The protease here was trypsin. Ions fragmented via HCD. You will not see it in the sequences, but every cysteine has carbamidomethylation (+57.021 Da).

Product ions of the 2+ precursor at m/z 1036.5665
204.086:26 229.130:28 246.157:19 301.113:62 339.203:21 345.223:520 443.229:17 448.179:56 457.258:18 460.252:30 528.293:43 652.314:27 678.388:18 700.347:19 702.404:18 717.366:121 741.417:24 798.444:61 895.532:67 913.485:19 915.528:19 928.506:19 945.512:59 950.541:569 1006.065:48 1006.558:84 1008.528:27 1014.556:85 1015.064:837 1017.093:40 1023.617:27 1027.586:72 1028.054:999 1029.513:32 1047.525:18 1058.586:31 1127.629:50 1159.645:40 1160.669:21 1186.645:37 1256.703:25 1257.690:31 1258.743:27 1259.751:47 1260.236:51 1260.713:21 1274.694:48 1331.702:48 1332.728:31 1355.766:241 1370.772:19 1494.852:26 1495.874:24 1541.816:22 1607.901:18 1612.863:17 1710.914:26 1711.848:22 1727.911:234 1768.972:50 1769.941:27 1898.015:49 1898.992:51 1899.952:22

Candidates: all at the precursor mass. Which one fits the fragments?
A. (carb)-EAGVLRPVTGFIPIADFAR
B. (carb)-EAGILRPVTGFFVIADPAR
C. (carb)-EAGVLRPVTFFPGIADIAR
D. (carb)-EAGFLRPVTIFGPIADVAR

Candidate D: (carb)-EAGFLRPVTIFGPIADVAR. How many b and y ions match? 4 for A, 6 for B, 4 for C and 21 for D.

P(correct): 99%
Peak identities:
| m/z | ion |
|---|---|
| 229.130 | y2-NH3 |
| 246.157 | y2 |
| 301.113 | b3 |
| 339.203 | int GPIA |
| 345.223 | y3 |
| 443.229 | y4-NH3 |
| 448.179 | b4 |
| 460.252 | y4 |
| 678.388 | y13 2+ |
| 700.347 | b6-NH3 |
| 717.366 | b6 |
| 741.417 | y7 |
| 798.444 | y8 |
| 913.485 | b8 |
| 945.512 | y9 |
| 950.541 | y18 2+ |
| 1028.054 | prec-NH3 2+ |
| 1058.586 | y10 |
| 1127.629 | b10 |
| 1159.645 | y11 |
| 1274.694 | b11 |
| 1331.702 | b12 |
| 1355.766 | y13 |
| 1494.852 | y14-NH3 |
| 1607.901 | y15-NH3 |
| 1612.863 | b15 |
| 1727.911 | b16 |
| 1898.015 | b18 |